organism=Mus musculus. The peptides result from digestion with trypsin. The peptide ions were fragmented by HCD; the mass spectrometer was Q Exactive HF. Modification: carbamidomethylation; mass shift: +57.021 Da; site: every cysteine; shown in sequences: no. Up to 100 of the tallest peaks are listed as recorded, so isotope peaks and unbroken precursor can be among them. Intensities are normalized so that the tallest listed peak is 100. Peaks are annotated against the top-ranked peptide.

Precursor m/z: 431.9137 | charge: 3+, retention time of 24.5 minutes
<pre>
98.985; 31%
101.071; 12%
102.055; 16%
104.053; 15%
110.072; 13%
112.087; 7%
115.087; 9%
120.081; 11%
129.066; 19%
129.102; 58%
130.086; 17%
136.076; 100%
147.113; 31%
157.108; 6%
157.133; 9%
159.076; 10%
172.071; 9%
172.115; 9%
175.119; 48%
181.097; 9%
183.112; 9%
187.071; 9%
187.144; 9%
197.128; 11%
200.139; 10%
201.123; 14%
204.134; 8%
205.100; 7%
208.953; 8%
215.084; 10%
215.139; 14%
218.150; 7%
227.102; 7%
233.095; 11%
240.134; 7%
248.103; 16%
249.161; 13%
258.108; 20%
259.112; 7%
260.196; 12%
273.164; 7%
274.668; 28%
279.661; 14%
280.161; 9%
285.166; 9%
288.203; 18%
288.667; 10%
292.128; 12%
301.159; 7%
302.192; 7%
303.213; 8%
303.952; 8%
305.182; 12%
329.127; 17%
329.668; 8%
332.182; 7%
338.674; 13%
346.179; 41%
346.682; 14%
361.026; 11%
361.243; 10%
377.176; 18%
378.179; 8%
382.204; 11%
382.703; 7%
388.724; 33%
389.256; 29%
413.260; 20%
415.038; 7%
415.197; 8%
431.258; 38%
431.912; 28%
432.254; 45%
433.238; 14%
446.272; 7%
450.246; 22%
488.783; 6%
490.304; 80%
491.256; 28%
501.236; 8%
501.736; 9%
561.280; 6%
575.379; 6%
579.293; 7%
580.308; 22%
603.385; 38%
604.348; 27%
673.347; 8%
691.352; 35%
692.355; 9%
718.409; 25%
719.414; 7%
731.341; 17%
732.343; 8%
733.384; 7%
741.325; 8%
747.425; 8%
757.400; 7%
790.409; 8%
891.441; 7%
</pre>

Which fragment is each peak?
y1: 175.119
y2: 288.203
y3: 389.256
y4: 490.304
y5: 603.385
y5++: 302.192
y6: 718.409
b2: 285.166
b3: 413.260
b4++: 288.667
b5: 691.352
b5++: 346.179
y1-H2O: 157.108
b4-H2O++: 279.661
b5-H2O: 673.347
prec+++: 431.912
imm Q: 101.071
imm R-NH3: 112.087
imm Y: 136.076
b4-H2O++ M+1: 280.161
b5++ M+1: 346.682
b5 M+1: 692.355
y6 M+1: 719.414

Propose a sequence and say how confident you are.
RQKYDITTLR (99%)

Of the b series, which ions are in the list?
b2, b3, b4 and b5.